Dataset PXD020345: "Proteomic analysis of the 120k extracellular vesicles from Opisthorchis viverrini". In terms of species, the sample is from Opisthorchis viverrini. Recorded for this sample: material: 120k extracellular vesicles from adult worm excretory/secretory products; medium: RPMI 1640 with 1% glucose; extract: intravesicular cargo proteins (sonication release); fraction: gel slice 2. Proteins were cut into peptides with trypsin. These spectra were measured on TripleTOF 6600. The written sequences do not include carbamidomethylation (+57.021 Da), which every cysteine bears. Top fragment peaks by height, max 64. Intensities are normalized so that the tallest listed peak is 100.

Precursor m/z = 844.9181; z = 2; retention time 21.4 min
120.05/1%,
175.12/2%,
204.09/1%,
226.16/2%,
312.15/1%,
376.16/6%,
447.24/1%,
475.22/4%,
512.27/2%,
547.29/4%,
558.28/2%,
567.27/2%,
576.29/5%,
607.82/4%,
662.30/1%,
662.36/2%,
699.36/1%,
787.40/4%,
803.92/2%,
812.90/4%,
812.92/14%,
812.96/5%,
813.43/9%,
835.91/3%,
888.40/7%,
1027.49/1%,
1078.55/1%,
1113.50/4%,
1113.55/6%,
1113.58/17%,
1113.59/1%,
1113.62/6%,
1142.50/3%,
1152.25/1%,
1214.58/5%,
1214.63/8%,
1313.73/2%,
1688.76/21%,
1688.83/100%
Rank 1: DLM[Oxidation]VTPKPEDCIVR
How sure: confident, 99%
PTMs: oxidation on M3; Formula: C71H121N19O24S2; Calculated monoisotopic mass: 1687.8273 Da; Precursor error: -3.4 ppm; Bonds covered: 8 of 13; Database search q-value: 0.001; Stretches of unproven order: L2-M3, P6-K7, P8-E9, C11-V13
Peak labels:
- 175.12: y1
- 312.15: b3-CH4SO
- 376.16: b3
- 475.22: b4
- 512.27: b5-CH4SO
- 547.29: y4
- 558.28: b5-H2O
- 567.27: int(PKPED)
- 607.82: y10++
- 787.40: y13++
- 812.92: prec-CH4SO++
- 835.91: prec-H2O++
- 888.40: y7
- 1027.49: b9
- 1078.55: b10-CH4SO
- 1113.58: y9
- 1142.50: b10
- 1214.63: y10
- 1313.73: y11
- 1688.83: prec